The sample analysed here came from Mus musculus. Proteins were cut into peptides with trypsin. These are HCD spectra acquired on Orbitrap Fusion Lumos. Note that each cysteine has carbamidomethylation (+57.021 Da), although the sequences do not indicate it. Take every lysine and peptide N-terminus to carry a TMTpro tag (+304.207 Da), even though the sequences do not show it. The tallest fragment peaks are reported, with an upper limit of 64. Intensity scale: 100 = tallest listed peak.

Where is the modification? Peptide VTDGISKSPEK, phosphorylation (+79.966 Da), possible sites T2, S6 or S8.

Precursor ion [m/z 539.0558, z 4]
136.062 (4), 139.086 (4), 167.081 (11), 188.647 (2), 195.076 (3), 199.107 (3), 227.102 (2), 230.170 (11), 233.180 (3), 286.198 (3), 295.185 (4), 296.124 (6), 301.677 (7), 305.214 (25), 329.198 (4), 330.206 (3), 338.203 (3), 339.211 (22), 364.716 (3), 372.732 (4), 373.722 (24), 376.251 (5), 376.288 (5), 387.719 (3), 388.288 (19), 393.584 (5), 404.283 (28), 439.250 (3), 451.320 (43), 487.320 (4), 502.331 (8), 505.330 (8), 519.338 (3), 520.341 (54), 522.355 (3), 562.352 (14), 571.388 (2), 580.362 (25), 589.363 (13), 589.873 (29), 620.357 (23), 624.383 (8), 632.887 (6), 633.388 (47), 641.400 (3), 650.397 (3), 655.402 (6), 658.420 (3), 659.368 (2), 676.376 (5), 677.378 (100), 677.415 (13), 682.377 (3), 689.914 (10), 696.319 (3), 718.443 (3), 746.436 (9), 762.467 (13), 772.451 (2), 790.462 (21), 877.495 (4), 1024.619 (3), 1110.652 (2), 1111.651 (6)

Site assignment: S8 (VTDGISKS[+79.9663]PEK). Modification at S8 explains b(7)^2+ at 655.402 and b(6) at 877.495; modification at S6 does not. Putting the modification on S8 matches b(3) at 620.357, b(4) at 677.378 and b(5) at 790.462; putting it on T2 does not.

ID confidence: 99%
Interpreted peaks:
internal PE-CO: 199.107
internal PE: 227.102
intact tag: 305.214
y(3)-H2O^2+: 330.206
y(3)^2+: 339.211
y(4)-H3PO4^2+: 373.722
a(1): 376.288
b(1): 404.283
y(1): 451.320
b(2)-H2O: 487.320
internal SK-H2O: 502.331
b(2): 505.330
internal SK: 520.341
y(2)-H2O: 562.352
y(2): 580.362
y(5)-H3PO4^2+: 589.873
b(3): 620.357
y(6)-H3PO4^2+: 633.388
b(7)^2+: 655.402
b(4)-H2O: 659.368
b(4): 677.378
y(3): 677.415
y(6)^2+: 682.377
b(8)-H3PO4^2+: 689.914
y(8)-H3PO4^2+: 718.443
y(4)-H3PO4: 746.436
a(5): 762.467
b(5)-H2O: 772.451
b(5): 790.462
b(6): 877.495